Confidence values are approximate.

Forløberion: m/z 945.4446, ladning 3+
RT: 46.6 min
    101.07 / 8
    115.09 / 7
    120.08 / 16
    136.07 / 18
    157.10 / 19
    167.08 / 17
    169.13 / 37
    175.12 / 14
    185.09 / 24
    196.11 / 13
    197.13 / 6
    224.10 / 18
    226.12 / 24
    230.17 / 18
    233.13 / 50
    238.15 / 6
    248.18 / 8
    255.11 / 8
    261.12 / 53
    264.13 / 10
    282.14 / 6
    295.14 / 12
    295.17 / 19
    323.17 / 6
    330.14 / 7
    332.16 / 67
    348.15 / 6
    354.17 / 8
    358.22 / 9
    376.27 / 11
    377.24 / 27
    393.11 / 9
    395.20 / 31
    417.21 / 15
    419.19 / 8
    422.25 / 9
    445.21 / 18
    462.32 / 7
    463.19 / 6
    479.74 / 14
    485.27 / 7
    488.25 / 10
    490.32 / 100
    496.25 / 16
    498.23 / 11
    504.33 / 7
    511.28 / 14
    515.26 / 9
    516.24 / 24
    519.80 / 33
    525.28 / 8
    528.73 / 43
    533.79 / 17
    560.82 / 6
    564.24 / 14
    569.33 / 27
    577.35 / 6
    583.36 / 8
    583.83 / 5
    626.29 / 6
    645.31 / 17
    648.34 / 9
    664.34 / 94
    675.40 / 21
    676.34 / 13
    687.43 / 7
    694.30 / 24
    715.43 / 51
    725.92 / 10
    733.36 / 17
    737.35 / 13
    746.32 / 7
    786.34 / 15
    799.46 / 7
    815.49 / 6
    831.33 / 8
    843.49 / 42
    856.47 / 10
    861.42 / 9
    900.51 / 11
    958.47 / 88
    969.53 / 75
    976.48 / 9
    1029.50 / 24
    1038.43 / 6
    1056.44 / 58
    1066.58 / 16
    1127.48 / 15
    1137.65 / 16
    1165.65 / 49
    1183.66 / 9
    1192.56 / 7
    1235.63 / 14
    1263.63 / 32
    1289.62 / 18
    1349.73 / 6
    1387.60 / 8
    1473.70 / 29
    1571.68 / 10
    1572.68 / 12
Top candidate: [+229.1629]-FLPQQGS[+79.9663]PVPSPYAPQS[+79.9663]PATGYR (99%)
Mods: a TMT 6/10/11-plex tag on the N-terminus, phosphorylation on S7 and phosphorylation on S17
Elemental formula: C120[13C]4H187N30[15N]O41P2
Precursor error: +1.4 ppm
Intensity explained: 78%
Bonds covered: 14 of 22
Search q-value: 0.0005
Taxon: Danio rerio
Measured neutral mass: 2833.312 Da
Stretches of unproven order: P3-Q4, S7-V9, P10-S11, P12-Y13, P15-Q16, P18-A19, G21-Y22
Peaks accounted for:
m/z 175.12: y1
m/z 395.20: y3
m/z 496.25: y4
m/z 664.34: y6
m/z 831.33: y7
m/z 1056.44: y9
m/z 528.73: y9^2+
m/z 1127.48: y10
m/z 564.24: y10^2+
m/z 1387.60: y12
m/z 694.30: y12^2+
m/z 1571.68: y14
m/z 786.34: y14^2+
m/z 377.24: b1
m/z 490.32: b2
m/z 715.43: b4
m/z 843.49: b5
m/z 900.51: b6
m/z 1263.63: b9
m/z 733.36: y7-H3PO4
m/z 861.42: y8-H3PO4
m/z 958.47: y9-H3PO4
m/z 1038.43: y9-H2O
m/z 479.74: y9-H3PO4^2+
m/z 1029.50: y10-H3PO4
m/z 515.26: y10-H3PO4^2+
m/z 1192.56: y11-H3PO4
m/z 1289.62: y12-H3PO4
m/z 645.31: y12-H3PO4^2+
m/z 1473.70: y14-H3PO4
m/z 737.35: y14-H3PO4^2+
m/z 969.53: b7-H3PO4
m/z 1066.58: b8-H3PO4
m/z 1165.65: b9-H3PO4
m/z 1349.73: b11-H3PO4
m/z 462.32: a2
m/z 687.43: a4
m/z 815.49: a5
m/z 1235.63: a9
m/z 157.10: PS-CO internal
m/z 167.08: PS-H2O internal
m/z 169.13: PV-CO internal
m/z 185.09: PS internal
m/z 197.13: PV internal
m/z 226.12: PQ internal
m/z 233.13: PY-CO internal
m/z 261.12: PY internal
m/z 264.13: PSP-H2O internal
m/z 282.14: PSP internal
m/z 330.14: SPY-H2O internal
m/z 332.16: PYA internal
m/z 348.15: SPY internal
m/z 354.17: PQQ internal
m/z 393.11: PQS[+79.9663] internal
m/z 419.19: SPYA internal
m/z 445.21: PSPY internal
m/z 516.24: PSPYA internal
m/z 101.07: imm(Q)
m/z 120.08: imm(F)
m/z 136.07: imm(Y)
m/z 230.17: whole tag
m/z 1572.68: y14 iso1

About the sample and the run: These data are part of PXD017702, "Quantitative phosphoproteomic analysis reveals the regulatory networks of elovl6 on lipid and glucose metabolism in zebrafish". organism=Danio rerio. Sample details: material: liver; extract: IMAC phosphopeptide enrichment; tmt mix: wild type and elovl6 knockout livers. Proteins were digested with trypsin. Mass spectrometer: Q Exactive Plus. Fragmentation method: HCD.